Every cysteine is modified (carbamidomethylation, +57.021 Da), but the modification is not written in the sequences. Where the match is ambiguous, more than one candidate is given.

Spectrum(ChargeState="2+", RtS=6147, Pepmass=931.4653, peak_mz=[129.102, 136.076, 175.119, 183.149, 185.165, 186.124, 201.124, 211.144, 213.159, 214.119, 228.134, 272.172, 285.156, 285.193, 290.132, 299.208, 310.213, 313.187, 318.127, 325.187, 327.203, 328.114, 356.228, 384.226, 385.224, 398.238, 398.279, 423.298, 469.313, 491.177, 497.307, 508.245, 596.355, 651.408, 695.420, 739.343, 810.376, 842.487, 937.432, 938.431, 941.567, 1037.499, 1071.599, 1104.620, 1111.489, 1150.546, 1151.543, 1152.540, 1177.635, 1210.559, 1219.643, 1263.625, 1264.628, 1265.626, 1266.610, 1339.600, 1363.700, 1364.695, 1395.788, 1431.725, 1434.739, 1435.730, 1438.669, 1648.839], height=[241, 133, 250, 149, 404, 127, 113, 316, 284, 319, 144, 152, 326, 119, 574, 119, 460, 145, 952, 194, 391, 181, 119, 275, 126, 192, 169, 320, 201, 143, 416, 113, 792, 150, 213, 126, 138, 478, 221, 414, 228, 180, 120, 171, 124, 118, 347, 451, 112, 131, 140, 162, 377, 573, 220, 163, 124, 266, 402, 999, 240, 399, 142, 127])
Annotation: y1 +R (175.119), y2 +P (272.172), y5 +PQV (596.355), y6 +V (695.420), y7 +F (842.487), y9 +YV (1104.620), y10 +D (1219.643), y12 +PD (1431.725), b2 +MW (318.127), a2 (290.132), int(VPQ) (325.187), int(PDD) (328.114), int(PDDY) (491.177), Imm-Y (136.076)
Peptide call: MWLPDDYVFVPQVPR
ID confidence: confident
Modifications: none
Elemental formula: C89H128N20O22S
Calculated mass: 1860.9233 Da
Intensity explained: 32%
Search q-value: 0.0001
Source protein: Medium-chain fatty acid--CoA ligase (alkK, Q1CYM5)
Position in protein: 504-518
Observed mass: 1860.916 Da
Stretches of unproven order: M1-W2, P4-D5, Y7-V8, P11-V13

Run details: The material is from Myxococcus xanthus DK 1622. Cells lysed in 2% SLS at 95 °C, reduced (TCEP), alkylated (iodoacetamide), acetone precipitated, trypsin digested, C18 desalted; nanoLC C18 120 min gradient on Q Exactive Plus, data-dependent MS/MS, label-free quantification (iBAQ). The sample: strain: DK1622 derivative. Protein cleavage by trypsin.